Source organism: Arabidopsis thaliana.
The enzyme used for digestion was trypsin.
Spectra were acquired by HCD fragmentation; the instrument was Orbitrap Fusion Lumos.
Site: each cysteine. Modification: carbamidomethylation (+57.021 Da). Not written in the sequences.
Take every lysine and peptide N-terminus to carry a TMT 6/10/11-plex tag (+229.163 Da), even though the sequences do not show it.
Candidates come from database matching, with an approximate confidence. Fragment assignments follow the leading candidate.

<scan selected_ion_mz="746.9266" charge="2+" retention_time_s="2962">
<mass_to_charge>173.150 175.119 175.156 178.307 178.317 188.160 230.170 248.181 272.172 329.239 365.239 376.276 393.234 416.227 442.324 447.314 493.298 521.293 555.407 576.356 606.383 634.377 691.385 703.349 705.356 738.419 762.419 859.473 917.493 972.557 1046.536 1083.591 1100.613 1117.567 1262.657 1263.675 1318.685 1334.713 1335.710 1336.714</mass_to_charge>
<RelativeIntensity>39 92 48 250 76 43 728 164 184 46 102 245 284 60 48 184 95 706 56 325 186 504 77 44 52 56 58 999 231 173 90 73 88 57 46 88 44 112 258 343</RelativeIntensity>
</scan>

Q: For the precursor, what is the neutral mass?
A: 1491.839 Da, calculated as (m/z − 1.00728) × 2.

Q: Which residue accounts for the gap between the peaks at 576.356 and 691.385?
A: Delta = 115.029; match: aspartate (D) (residue mass 115.027).

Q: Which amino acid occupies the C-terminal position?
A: It is lysine (K).

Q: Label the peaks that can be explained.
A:
m/z 376.276: y1 +K
m/z 447.314: y2 +A
m/z 576.356: y3 +E
m/z 691.385: y4 +D
m/z 762.419: y5 +A
m/z 859.473: y6 +P
m/z 972.557: y7 +L
m/z 1100.613: y8 +Q
m/z 393.234: b1 +Y
m/z 521.293: b2 +Q
m/z 634.377: b3 +L
m/z 917.493: b6 +PAD
m/z 1046.536: b7 +E
m/z 1117.567: b8 +A
m/z 1083.591: y8-NH3
m/z 365.239: a1
m/z 493.298: a2
m/z 606.383: a3
m/z 230.170: cleaved tag

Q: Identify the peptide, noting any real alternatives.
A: YQLPADEAK
Posterior probability: 99%

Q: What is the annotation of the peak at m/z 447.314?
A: The peak at m/z 447.314 belongs to y2, i.e. the last 2 residues (AK), charge 1+.